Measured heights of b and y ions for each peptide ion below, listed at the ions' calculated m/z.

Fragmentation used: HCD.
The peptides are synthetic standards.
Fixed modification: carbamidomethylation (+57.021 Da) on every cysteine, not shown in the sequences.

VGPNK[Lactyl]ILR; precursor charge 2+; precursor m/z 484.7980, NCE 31
(157.097,18) = b(2) | (175.119,45) = y(1) | (254.150,2) = b(3) | (284.658,1) = b(5)²⁺ | (288.203,18) = y(2) | (358.227,2) = y(5)²⁺ | (368.193,3) = b(4) | (397.742,2) = b(7)²⁺
(401.287,17) = y(3) | (406.753,100) = y(6)²⁺ | (435.264,43) = y(7)²⁺ | (568.309,2) = b(5) | (601.403,15) = y(4) | (681.393,1) = b(6) | (715.446,25) = y(5) | (812.499,21) = y(6)
(869.520,25) = y(7)

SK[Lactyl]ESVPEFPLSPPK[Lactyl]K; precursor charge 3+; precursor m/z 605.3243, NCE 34
(147.113,21) = y(1) | (271.171,3) = y(4)²⁺ | (288.155,26) = b(2) | (347.229,6) = y(2) | (417.198,25) = b(3) | (419.755,23) = y(7)²⁺ | (444.282,28) = y(3) | (488.735,3) = b(8)²⁺
(504.230,8) = b(4) | (541.334,100) = y(4) | (603.298,17) = b(5) | (628.366,76) = y(5) | (741.451,22) = y(6) | (829.394,7) = b(7) | (838.503,48) = y(7) | (976.462,5) = b(8)
(985.572,5) = y(8) | (1211.667,2) = y(10)

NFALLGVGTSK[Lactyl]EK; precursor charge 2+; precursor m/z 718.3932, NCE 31
(147.113,18) = y(1) | (262.119,65) = b(2) | (276.155,10) = y(2) | (333.156,100) = b(3) | (446.240,26) = b(4) | (476.271,11) = y(3) | (559.324,4) = b(5) | (563.304,18) = y(4)
(616.345,5) = b(6) | (661.372,2) = y(12)²⁺ | (664.351,4) = y(5) | (715.414,3) = b(7) | (721.373,42) = y(6) | (820.441,22) = y(7) | (873.483,1) = b(9) | (877.463,89) = y(8)
(990.547,43) = y(9) | (1103.631,22) = y(10) | (1174.668,24) = y(11) | (1321.736,1) = y(12)

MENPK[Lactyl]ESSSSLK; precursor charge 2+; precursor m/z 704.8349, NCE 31
(147.113,40) = y(1) | (260.197,7) = y(2) | (261.090,52) = b(2) | (347.229,30) = y(3) | (375.133,25) = b(3) | (434.261,7) = y(4) | (469.245,2) = y(8)²⁺ | (517.772,100) = y(9)²⁺
(521.293,6) = y(5) | (574.793,8) = y(10)²⁺ | (575.240,1) = b(10)²⁺ | (608.325,22) = y(6) | (639.315,1) = y(11)²⁺ | (737.368,42) = y(7) | (937.484,14) = y(8) | (975.409,2) = b(8)
(1034.536,70) = y(9) | (1148.579,15) = y(10) | (1277.622,6) = y(11)

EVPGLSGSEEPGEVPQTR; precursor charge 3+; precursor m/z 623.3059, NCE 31
(175.119,64) = y(1) | (229.118,15) = b(2) | (251.143,26) = y(4)²⁺ | (276.167,4) = y(2) | (300.677,2) = y(5)²⁺ | (383.193,16) = b(4) | (404.225,2) = y(3) | (442.235,53) = y(8)²⁺
(501.278,100) = y(4) | (571.278,2) = y(10)²⁺ | (583.309,3) = b(6) | (600.346,30) = y(5) | (640.330,1) = b(7) | (643.305,1) = y(12)²⁺ | (729.389,14) = y(6) | (786.410,24) = y(7)
(820.400,5) = y(16)²⁺ | (856.405,5) = b(9) | (883.463,44) = y(8) | (985.447,7) = b(10) | (1012.506,6) = y(9) | (1139.521,3) = b(12) | (1141.548,3) = y(10) | (1228.580,1) = y(11)
(1268.564,2) = b(13) | (1372.634,1) = y(13)

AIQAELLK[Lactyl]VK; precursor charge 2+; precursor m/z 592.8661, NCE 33
(147.113,19) = y(1) | (185.128,33) = b(2) | (246.181,19) = y(2) | (313.187,31) = b(3) | (336.736,2) = y(5)²⁺ | (384.224,9) = b(4) | (446.297,68) = y(3) | (500.806,1) = y(8)²⁺
(513.267,4) = b(5) | (557.348,2) = y(9)²⁺ | (559.381,51) = y(4) | (626.351,2) = b(6) | (672.465,41) = y(5) | (801.508,48) = y(6) | (872.545,100) = y(7) | (1000.604,45) = y(8)